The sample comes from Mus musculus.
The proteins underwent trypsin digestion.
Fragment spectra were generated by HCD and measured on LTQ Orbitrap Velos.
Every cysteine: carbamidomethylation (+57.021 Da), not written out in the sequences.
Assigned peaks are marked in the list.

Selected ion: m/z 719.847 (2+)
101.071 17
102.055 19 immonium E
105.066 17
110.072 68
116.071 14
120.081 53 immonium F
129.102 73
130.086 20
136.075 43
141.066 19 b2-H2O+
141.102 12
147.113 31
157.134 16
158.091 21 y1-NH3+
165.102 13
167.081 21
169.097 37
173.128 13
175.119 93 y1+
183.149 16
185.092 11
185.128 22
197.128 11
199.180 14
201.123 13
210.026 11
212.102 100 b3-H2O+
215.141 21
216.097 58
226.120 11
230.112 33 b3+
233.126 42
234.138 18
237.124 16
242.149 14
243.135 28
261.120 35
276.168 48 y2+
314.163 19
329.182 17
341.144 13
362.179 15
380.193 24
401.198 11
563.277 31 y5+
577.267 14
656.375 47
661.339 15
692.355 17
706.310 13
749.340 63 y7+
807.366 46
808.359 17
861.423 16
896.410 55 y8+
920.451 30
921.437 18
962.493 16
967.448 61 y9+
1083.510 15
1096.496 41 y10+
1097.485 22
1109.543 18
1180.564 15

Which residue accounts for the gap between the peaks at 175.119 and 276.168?
Gap 101.049: threonine (T), residue mass 101.048.

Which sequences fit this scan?
ASALEAFGESAETR
Confidence: secure
Other contenders: none

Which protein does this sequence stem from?
Tubulin-specific chaperone D (Tbcd, Q8BYA0), residues 24 to 37.

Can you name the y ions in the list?
y1, y2, y5, y7, y8, y9 and y10.

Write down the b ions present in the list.
b3.

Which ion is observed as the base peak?
m/z 212.102 = b3-H2O+; the first 3 residues (ASA), charge 1+ after loss of water.